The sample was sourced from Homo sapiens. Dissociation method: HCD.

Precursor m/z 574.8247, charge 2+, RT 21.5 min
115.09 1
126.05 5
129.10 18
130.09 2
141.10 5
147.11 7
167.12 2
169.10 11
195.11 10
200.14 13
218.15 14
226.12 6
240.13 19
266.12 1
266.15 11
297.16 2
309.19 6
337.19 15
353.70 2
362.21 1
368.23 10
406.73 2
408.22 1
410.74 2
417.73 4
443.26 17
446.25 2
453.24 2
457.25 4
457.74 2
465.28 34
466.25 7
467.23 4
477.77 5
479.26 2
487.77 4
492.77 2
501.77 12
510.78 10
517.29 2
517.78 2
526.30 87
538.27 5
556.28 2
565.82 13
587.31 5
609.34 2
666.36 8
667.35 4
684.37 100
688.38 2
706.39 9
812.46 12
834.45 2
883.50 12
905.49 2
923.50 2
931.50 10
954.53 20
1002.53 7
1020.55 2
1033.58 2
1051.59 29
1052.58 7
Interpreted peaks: y1 (147.11), y2 (218.15), y4 (443.26), y6 (587.31), y7 (684.37), y8 (812.46), y8²⁺ (406.73), y9 (883.50), y10 (954.53), y10²⁺ (477.77), y11 (1051.59), y11²⁺ (526.30), b2 (195.11), b3 (266.15), b4 (337.19), b5 (465.28), b8 (706.39), b8²⁺ (353.70), b10 (931.50), b10²⁺ (466.25), b11 (1002.53), b11²⁺ (501.77), y1-H2O (129.10), y1-NH3 (130.09), y2-H2O (200.14), y7-H2O (666.36), y11-H2O (1033.58), y11-H2O²⁺ (517.29), y11-NH3²⁺ (517.78), b8-H2O (688.38), b10-H2O²⁺ (457.25), b10-NH3²⁺ (457.74), b11-H2O²⁺ (492.77), a2 (167.12), a4 (309.19), precursor-H2O²⁺ (565.82), internal PA-CO (141.10), internal PA (169.10), internal PQ (226.12), internal PAA (240.13), internal PQA (297.16), internal PAAK (368.23), internal PGSPQ (467.23), internal PGSPQA (538.27)
Assignment: PPAAKPGSPQAK (very strong, 99%)
Elemental formula: C51H85N15O15
Calculated mass: 1147.6350 Da
Precursor mass error: -0.1 ppm
Share of listed intensity explained: 90%
Protein: Nuclear pore complex protein Nup214 (NUP214, P35658)
Residues: 671-682
Taxon: Homo sapiens